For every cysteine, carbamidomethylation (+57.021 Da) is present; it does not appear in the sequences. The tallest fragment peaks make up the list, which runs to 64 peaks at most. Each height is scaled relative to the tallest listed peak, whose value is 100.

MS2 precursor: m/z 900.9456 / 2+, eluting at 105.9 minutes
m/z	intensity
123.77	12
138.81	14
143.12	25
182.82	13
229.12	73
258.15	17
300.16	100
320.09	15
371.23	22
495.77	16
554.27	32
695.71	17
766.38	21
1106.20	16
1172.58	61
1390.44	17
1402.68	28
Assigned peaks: b3 (300.16), b2 (229.12), y10 (1172.58), y4 (554.27), y12 (1402.68), y2-H2O (258.15)
Potential peptides:
1) LDAVTEPEAAHLFMEK (confidence 90%)
PTMs: none | Calculated monoisotopic mass: 1799.8764 Da | Share of listed intensity explained: 62% | Cleavages seen: 5 of 15 | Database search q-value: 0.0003 | From protein: Uncharacterized protein (CHLRE_03g196150v5, A0A2K3DYN2) | Observed mass: 1799.877 Da | Order not shown by the fragments: L1-D2, T5-E6, P7-L12, F13-K16

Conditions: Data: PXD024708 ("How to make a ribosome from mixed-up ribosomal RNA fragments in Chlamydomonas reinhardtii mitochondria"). Sample organism: Chlamydomonas reinhardtii. Enzyme used for proteolysis: trypsin. These spectra were measured on Q Exactive.